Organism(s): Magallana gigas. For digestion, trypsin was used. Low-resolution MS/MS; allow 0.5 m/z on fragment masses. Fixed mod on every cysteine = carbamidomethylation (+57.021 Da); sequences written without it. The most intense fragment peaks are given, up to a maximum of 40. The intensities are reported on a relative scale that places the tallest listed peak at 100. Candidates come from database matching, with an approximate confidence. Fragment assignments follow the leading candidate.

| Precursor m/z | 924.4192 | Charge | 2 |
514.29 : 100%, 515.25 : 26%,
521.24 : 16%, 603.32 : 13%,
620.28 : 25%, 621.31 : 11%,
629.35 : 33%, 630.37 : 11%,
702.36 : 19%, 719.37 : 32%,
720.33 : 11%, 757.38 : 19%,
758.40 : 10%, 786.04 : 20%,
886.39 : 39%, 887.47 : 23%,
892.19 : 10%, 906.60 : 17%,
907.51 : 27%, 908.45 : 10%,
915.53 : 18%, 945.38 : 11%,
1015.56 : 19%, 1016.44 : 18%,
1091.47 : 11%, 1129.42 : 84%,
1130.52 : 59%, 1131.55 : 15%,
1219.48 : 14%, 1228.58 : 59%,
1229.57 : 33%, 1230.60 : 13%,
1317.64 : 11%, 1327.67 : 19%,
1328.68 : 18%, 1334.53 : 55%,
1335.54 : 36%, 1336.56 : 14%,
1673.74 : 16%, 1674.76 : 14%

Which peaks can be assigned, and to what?
y4 514.29
y4 isotope 515.25
b4 521.24
b5-NH3 603.32
b5 620.28
b5 isotope 621.31
y5 629.35
y5 isotope 630.37
b6-NH3 702.36
b6 719.37
b6 isotope 720.33
y6 757.38
y6 isotope 758.40
y13 2+ 786.04
y7 886.39
y7 isotope 887.47
precursor-H2O 2+ 915.53
b8-NH3 945.38
y8 1015.56
b9 1091.47
y9 1129.42
y9 isotope 1130.52
b10 1219.48
y10 1228.58
y10 isotope 1229.57
y11 1327.67
y11 isotope 1328.68
b11 1334.53
b11 isotope 1335.54
b14 1673.74
b14 isotope 1674.76

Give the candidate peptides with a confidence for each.
- NYNEVVNEEQDPEIR [0.99]

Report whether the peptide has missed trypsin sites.
It has none.